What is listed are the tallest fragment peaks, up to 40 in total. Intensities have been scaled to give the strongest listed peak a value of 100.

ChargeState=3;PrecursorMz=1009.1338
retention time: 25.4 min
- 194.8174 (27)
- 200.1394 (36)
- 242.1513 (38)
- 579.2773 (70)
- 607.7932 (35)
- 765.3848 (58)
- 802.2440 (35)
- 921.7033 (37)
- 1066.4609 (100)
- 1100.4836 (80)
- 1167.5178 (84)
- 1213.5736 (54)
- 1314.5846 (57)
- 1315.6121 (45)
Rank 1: M[+15.9949]AQNPHEYLIEQLQFTGDESVGSSSNK [80%]; alternatively something unlisted [20%]
Fragment ions:
m/z 1066.4609: y11
m/z 1167.5178: y12
m/z 1100.4836: b9
m/z 579.2773: y6
m/z 765.3848: y8
m/z 1314.5846: y13
m/z 1213.5736: b10
m/z 242.1513: QL internal

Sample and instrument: The origin of the sample is Prymnesium kappa virus. Purified virions lysed in SDS/TEAB, reduced (TCEP) and alkylated (CAA or MMTS), S-Trap trypsin digestion, C18 cleanup; nanoLC C18 50 cm, 60-min gradient, Orbitrap Exploris 240, positive DDA top-20 HCD. The sample: strain: RF02; material: purified virions. The digesting enzyme was trypsin. The instrument was Orbitrap Exploris 240, and the fragmentation method was HCD.